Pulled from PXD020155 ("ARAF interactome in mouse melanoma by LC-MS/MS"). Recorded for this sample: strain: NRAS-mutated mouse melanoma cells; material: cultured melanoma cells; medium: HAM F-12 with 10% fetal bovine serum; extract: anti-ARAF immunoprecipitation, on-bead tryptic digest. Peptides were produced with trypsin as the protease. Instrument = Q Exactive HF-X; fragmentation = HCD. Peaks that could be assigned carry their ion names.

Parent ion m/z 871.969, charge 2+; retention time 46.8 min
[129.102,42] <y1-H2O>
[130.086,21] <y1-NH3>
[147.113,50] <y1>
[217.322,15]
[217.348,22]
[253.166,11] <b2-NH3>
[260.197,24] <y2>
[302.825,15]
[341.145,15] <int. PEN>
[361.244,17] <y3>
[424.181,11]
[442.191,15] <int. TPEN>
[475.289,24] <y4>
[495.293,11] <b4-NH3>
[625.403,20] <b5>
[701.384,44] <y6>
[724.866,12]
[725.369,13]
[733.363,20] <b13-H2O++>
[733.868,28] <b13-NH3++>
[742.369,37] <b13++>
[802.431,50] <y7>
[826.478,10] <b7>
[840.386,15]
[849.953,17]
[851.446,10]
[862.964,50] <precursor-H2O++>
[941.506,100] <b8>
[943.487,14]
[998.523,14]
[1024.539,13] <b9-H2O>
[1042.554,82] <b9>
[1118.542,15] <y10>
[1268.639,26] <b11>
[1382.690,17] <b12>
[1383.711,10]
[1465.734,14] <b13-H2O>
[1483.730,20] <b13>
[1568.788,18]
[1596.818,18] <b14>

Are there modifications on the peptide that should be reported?
No, nothing to report.

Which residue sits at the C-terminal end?
Lysine, written K.

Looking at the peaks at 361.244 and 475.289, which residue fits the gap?
A residue mass of 114.043, that of asparagine (N), matches the observed gap of 114.045.

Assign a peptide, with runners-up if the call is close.
IRELLSNDTPENTLK
How sure: 99%
Close rivals: -

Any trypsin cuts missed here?
1, C-terminal to R2.